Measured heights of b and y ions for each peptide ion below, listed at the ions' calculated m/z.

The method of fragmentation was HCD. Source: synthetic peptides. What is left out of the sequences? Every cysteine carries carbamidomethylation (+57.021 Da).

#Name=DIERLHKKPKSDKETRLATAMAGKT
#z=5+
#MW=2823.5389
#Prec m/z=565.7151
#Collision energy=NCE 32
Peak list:
1. {120.066, 62} y1
2. {229.118, 12} b2
3. {248.160, 12} y2
4. {305.182, 12} y3
5. {376.219, 20} y4
6. {415.919, 3} b10+++
7. {446.754, 25} b7++
8. {483.272, 12} b12+++
9. {507.260, 12} y5
10. {510.801, 20} b8++
11. {514.262, 5} b4
12. {525.970, 17} b13+++
13. {527.275, 5} y15+++
14. {560.811, 12} y11++
15. {568.985, 8} b14+++
16. {602.324, 7} y17+++
17. {602.667, 7} b15+++
18. {623.375, 13} b10++
19. {625.332, 15} y12++
20. {627.346, 10} b5
21. {654.701, 7} b16+++
22. {689.380, 7} y13++
23. {716.075, 8} b18+++
24. {724.404, 15} b12++
25. {749.757, 23} b19+++
26. {773.436, 100} b20+++
27. {817.116, 48} b21+++
28. {840.795, 8} b22+++
29. {859.802, 7} b23+++
30. {892.500, 7} b7
31. {1020.595, 8} b8
32. {1159.651, 5} b20++

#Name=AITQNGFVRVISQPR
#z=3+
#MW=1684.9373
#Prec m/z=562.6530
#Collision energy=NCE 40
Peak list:
1. {175.119, 64} y1
2. {185.128, 36} b2
3. {244.135, 1} y4++
4. {272.172, 22} y2
5. {286.176, 4} b3
6. {400.230, 5} y3
7. {428.262, 5} y7++
8. {477.796, 7} y8++
9. {487.262, 19} y4
10. {551.330, 5} y9++
11. {579.841, 26} y10++
12. {600.346, 13} y5
13. {636.862, 50} y11++
14. {699.415, 13} y6
15. {700.891, 29} y12++
16. {732.367, 5} b7
17. {751.415, 100} y13++
18. {756.420, 6} b14++
19. {807.957, 2} y14++

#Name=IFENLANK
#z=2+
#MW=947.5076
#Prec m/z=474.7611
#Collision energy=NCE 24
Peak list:
1. {147.113, 6} y1
2. {261.156, 49} y2
3. {332.193, 7} y3
4. {390.202, 6} b3
5. {418.219, 12} y7++
6. {445.277, 4} y4
7. {504.245, 2} b4
8. {559.320, 16} y5
9. {617.329, 3} b5
10. {688.366, 100} b6
11. {835.431, 47} y7

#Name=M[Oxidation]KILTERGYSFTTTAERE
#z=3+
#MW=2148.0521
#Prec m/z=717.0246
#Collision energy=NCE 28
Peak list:
1. {148.060, 5} y1
2. {195.114, 1} b3++
3. {276.138, 25} b2
4. {304.162, 4} y2
5. {389.222, 26} b3
6. {433.204, 1} y3
7. {444.752, 1} b7++
8. {502.306, 4} b4
9. {504.241, 3} y4
10. {554.795, 2} b9++
11. {598.311, 3} b10++
12. {605.289, 7} y5
13. {671.845, 5} b11++
14. {706.337, 11} y6
15. {709.339, 7} y12++
16. {722.369, 4} b12++
17. {773.860, 7} y13++
18. {807.384, 15} y7
19. {824.384, 32} y14++
20. {858.935, 3} b15++
21. {880.926, 100} y15++
22. {937.468, 92} y16++
23. {954.453, 3} y8
24. {1001.507, 10} b17++
25. {1041.485, 3} y9
26. {1261.570, 2} y11